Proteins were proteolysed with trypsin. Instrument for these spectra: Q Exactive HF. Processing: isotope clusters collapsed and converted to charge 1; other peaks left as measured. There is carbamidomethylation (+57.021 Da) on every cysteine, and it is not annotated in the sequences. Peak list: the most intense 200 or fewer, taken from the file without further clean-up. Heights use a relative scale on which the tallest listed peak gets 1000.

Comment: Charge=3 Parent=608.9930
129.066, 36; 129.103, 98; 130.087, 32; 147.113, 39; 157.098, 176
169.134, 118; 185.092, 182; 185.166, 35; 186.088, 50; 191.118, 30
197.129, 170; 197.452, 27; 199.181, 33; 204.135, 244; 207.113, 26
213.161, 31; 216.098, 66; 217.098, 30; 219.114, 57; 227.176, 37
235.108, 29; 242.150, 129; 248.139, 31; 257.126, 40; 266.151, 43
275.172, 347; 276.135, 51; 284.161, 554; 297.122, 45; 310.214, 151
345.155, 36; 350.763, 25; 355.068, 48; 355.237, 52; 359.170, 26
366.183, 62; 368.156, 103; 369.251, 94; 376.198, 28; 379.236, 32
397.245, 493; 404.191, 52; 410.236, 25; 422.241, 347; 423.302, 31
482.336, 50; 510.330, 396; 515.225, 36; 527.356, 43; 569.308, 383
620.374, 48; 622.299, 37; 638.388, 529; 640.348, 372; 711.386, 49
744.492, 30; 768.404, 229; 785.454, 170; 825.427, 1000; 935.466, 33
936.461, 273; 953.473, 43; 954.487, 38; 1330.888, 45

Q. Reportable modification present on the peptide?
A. Nope.

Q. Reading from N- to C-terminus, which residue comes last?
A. Lysine, written K.

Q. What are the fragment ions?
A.
mz,ion
825.427,y9
284.161,b3
638.388,b6
397.245,b4
510.330,b5
569.308,y5
640.348,y6
275.172,y3
422.241,y4
936.461,y10-NH3
204.135,y2
768.404,y8
185.092,b2
157.098,a2
197.129,int. PV
785.454,b7
310.214,int. PVI
242.150,int. LQ
169.134,int. PV-CO
129.103,y1-H2O
369.251,a4
216.098,int. SQ
366.183,int. AFF
219.114,int. AF
355.237,int. ILQ
276.135,int. QF
186.088,int. QG
482.336,a5
711.386,y7
620.374,b6-H2O
266.151,b3-H2O
257.126,int. GGAA
147.113,y1
227.176,int. IL
129.066,int. GA
185.166,int. VI-CO
199.181,int. IL-CO
130.087,y1-NH3
379.236,b4-H2O
248.139,int. QF-CO
213.161,int. VI
217.098,int. FS-H2O
191.118,int. AF-CO
235.108,int. FS
207.113,int. FS-CO

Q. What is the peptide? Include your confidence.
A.
- SPVILQFSQGGAAFFAGK - 99%

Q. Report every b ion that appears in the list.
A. b2, b3, b4, b5, b6 and b7.

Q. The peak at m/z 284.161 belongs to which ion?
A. At m/z 284.161: b3, corresponding to the first 3 residues (SPV), charge 1+.